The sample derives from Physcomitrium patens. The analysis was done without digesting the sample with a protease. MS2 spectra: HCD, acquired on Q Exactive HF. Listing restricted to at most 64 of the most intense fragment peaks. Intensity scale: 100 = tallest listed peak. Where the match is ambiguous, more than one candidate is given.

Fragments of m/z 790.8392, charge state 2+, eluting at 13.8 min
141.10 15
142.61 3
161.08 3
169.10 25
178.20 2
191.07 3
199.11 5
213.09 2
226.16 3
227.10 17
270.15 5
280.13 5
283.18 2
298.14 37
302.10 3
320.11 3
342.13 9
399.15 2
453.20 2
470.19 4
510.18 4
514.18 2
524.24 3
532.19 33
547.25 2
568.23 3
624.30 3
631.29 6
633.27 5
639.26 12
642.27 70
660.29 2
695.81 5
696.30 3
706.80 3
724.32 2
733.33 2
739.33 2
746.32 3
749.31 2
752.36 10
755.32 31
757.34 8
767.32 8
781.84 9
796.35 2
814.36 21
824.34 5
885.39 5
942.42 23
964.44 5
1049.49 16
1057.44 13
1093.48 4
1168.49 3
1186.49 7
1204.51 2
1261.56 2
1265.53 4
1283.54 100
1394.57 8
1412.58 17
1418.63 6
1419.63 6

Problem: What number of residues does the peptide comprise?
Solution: 16 residues.

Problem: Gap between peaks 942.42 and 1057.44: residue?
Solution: The separation is 115.02, consistent with aspartate (D) at residue mass 115.03.

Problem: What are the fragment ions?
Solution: y13 = 1283.54; y13^2 = 642.27; b3 = 298.14; y5 = 532.19; y15^2 = 755.32; b2 = 169.10; y10 = 942.42; y8 = 814.36; y14 = 1412.58; int(PE) = 227.10; b11 = 1049.49; a2 = 141.10; y11 = 1057.44; b6 = 639.26; int(PED) = 342.13; p-H2O^2 = 781.84; y7 = 757.34; y14-H2O = 1394.57; b8 = 767.32; y12 = 1186.49; b13^2 = 631.29; b14^2 = 695.81; y9 = 885.39; a3 = 270.15; y13-H2O^2 = 633.27; int(PE-CO) = 199.11; b3-H2O = 280.13; b9 = 824.34; y13-H2O = 1265.53; int(PEDGA) = 470.19; b5 = 524.24; y14^2 = 706.80; int(PEPED) = 568.23; y15-H2O^2 = 746.32; int(PK) = 226.16; int(PKPDEG) = 624.30; y2 = 191.07; y3 = 320.11; y3-H2O = 302.10; int(GPK) = 283.18; int(PEDG) = 399.15; b13 = 1261.56; y6 = 660.29; b15^2 = 724.32; y5-H2O = 514.18; int(PEPE) = 453.20; int(PD) = 213.09; y8-H2O = 796.35; b8-H2O = 749.31; y7-H2O = 739.33

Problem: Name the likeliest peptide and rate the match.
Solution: APEPEDGAGPKPDEGD, probability 0.99

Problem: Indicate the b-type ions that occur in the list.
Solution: b2, b3, b5, b6, b8, b9, b11, b13, b14 and b15.

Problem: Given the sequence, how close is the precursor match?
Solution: The theoretical m/z is 790.8392, which gives an error of 0.0 ppm.

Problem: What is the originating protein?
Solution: Uncharacterized protein (LOC112277050, A0A7I4CL31), residues 197 to 212.